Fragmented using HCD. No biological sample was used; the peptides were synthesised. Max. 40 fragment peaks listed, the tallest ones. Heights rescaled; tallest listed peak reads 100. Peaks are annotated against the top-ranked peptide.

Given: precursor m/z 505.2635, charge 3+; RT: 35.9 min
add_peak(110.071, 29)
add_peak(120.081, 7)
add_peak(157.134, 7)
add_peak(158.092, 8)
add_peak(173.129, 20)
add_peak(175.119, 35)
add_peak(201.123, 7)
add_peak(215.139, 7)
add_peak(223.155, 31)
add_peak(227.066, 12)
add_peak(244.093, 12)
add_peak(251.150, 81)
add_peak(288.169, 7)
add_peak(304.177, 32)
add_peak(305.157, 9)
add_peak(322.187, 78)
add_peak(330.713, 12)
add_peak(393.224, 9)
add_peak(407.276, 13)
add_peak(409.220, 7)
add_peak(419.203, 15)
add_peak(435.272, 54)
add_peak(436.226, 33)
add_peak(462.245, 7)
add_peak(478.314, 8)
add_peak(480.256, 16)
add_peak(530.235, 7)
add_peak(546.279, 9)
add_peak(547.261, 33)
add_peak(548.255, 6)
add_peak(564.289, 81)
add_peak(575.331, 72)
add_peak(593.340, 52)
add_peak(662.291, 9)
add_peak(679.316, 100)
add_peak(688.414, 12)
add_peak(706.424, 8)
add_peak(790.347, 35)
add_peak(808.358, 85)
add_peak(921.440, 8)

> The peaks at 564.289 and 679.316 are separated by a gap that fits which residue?
The residue matching the gap of 115.027 is aspartate (D), residue mass 115.027.

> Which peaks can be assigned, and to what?
110.071 H immonium; 120.081 F immonium; 158.092 y1-NH3; 173.129 internal-SL-CO; 175.119 y1; 201.123 internal-SL; 223.155 a2; 244.093 internal-DQ; 251.150 b2; 288.169 b6-H2O^2+; 304.177 b3-H2O; 322.187 b3; 407.276 a4; 419.203 y3-NH3; 435.272 b4; 436.226 y3; 546.279 y4-H2O; 547.261 y4-NH3; 564.289 y4; 575.331 b6-H2O; 593.340 b6; 662.291 y5-NH3; 679.316 y5; 688.414 b7-H2O; 706.424 b7; 790.347 y6-H2O; 808.358 y6; 921.440 y7

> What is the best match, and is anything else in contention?
HLAIASLEDQNFR (99%)

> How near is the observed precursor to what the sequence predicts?
From the calculated m/z, 505.2634, an error of +0.1 ppm follows.